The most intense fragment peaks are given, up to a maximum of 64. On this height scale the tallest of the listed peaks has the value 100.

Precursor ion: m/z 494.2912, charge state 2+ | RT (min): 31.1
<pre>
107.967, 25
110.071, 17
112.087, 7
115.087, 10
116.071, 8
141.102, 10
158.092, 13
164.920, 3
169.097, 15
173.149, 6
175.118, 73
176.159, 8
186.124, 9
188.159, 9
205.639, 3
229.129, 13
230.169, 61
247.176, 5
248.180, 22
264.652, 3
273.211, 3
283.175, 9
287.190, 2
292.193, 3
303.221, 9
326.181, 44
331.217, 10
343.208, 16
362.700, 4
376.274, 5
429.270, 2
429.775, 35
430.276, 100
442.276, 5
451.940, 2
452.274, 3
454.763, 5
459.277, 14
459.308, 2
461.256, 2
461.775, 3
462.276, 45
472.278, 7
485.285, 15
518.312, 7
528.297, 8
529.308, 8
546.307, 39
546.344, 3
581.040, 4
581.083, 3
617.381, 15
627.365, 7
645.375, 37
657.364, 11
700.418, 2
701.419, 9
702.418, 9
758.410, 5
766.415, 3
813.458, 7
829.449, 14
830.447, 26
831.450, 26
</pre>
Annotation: 175.118 y1+ | 343.208 y3+ | 442.276 y4+ | 529.308 y5+ | 657.364 y6+ | 331.217 b1+ | 459.277 b2+ | 546.307 b3+ | 645.375 b4+ | 813.458 b6+ | 158.092 y1-NH3+ | 229.129 y2-NH3+ | 326.181 y3-NH3+ | 528.297 b3-H2O+ | 627.365 b4-H2O+ | 303.221 a1+ | 518.312 a3+ | 617.381 a4+ | 485.285 precursor-H2O++ | 112.087 immonium R-NH3 | 230.169 whole tag
What it could be:
1) (+229.16)-TQSVPAR, 98%
Mods: a TMT 6/10/11-plex tag on the N-terminus
Chemical formula: C39[13C]4H75N12[15N]O13
Calculated mass: 986.5712 Da
Error: -3.4 ppm
Protein match: RAS protein activator like-3 (Rasal3, Q8C2K5)
Location: 843-849
Organism: Mus musculus
Residues whose order the peaks leave open: P5-A6

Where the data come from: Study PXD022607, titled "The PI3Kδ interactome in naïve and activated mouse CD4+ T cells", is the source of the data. Organism: Mus musculus. Sample conditions: material: CD4+ T cell blasts; extract: streptavidin affinity purification; mixed: p110δ-AviTag vs control pull-down, unstimulated vs TCR-stimulated. Protein digestion was performed with trypsin. The instrument in this experiment was Q Exactive Plus; ions were fragmented by HCD.